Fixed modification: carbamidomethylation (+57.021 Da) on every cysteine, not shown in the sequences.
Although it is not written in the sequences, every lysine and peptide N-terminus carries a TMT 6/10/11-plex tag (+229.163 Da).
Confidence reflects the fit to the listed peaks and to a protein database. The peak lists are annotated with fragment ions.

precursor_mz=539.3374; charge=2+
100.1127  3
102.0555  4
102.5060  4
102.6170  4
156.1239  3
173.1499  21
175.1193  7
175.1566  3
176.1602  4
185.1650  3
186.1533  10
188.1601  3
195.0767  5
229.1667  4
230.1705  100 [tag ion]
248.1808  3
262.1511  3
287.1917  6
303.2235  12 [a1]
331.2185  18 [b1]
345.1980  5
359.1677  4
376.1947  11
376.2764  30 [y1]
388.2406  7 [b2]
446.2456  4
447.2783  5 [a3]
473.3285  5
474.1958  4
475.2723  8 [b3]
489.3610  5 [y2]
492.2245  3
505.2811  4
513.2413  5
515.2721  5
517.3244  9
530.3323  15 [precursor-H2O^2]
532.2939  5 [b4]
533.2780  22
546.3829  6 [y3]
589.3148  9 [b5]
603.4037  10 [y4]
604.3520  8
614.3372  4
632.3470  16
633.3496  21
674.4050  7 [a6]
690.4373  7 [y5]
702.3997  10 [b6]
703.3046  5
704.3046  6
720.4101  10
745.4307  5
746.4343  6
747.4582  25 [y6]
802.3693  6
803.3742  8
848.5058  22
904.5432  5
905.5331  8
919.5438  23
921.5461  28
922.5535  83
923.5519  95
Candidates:
  TGSGGLK (99%)
Modified residues: only the fixed ones; Chemical formula: C41[13C]8H86N10[15N]2O14; Theoretical neutral mass: 1076.6596 Da; Mass error: +0.6 ppm; Intensity explained: 34%; Bonds covered: 6 of 6; Neutral mass: 1076.660 Da

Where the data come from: The protein sample was treated with trypsin for digestion. Recorded with HCD fragmentation (instrument: Q Exactive).